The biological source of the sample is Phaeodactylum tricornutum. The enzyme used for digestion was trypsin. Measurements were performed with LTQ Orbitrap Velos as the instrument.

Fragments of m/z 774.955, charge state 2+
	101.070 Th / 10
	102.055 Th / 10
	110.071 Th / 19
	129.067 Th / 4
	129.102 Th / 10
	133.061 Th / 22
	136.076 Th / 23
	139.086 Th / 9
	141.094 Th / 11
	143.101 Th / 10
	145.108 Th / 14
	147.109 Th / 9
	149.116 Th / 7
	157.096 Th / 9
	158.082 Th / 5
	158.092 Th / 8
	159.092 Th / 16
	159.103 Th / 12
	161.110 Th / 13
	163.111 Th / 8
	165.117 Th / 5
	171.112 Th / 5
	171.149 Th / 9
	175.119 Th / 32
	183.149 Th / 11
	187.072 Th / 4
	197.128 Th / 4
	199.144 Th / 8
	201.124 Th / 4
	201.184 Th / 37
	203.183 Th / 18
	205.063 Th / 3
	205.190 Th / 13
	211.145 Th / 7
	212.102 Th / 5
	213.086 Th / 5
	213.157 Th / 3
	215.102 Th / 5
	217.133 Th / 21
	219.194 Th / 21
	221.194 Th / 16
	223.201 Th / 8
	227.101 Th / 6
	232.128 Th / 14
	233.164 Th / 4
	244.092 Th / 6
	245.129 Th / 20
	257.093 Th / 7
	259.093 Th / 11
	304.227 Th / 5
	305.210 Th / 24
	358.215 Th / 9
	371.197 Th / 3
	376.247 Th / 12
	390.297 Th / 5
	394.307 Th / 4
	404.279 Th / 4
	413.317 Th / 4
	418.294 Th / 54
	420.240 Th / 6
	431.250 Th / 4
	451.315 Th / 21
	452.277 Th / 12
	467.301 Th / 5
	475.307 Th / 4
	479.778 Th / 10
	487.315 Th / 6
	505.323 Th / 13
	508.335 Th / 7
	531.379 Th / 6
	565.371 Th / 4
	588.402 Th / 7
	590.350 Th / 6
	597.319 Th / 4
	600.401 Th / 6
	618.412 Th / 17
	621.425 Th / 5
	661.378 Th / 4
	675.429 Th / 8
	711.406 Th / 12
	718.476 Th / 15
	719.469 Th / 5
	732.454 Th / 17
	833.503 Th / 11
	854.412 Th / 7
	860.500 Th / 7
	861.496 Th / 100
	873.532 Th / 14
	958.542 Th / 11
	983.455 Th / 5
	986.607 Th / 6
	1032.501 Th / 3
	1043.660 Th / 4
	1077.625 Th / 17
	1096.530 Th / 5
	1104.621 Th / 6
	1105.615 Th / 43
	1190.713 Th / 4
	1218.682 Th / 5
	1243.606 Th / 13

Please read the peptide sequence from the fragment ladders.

Precursor record: m/z 774.955 | charge 2+ | neutral mass 1547.895 Da.

Reading the b ions from the N-terminus, with a proton (1.007) as the start:
b1 418.294: +417.287 = L/I with the terminal +304.21
b2 505.323: +87.029 = S
b3 618.412: +113.089 = L/I
b4 675.429: +57.017 = G
b5 732.454: +57.025 = G
b6 861.496: +129.042 = E
b7 958.542: +97.046 = P
b8 1105.615: +147.073 = F
b9 1218.682: +113.067 = L/I
Step from the final b ion to the whole peptide (MH+ - H2O): 312.21 = maybe R + R

That gives [+304.2054]-LSLGGEPFL(312.21 Da); these steps do not settle the rest. Each L may be isoleucine.

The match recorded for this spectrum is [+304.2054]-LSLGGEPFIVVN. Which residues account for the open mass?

312.21 Da is VVN, whose residues add up to 312.180.
The whole peptide comes to 1547.887 Da, against 1547.895 measured.

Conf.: 0.99
Peak identities: [(102.06, "imm(E)"), (133.06, "y1+"), (215.10, "y2-NH3+"), (232.13, "y2+"), (244.09, "internal GGE"), (305.21, "tag ion"), (390.30, "a1+"), (418.29, "b1+"), (487.32, "b2-H2O+"), (505.32, "b2+"), (600.40, "b3-H2O+"), (618.41, "b3+"), (675.43, "b4+"), (732.45, "b5+"), (833.50, "a6+"), (861.50, "b6+"), (958.54, "b7+"), (1077.63, "a8+"), (1105.62, "b8+"), (1218.68, "b9+")]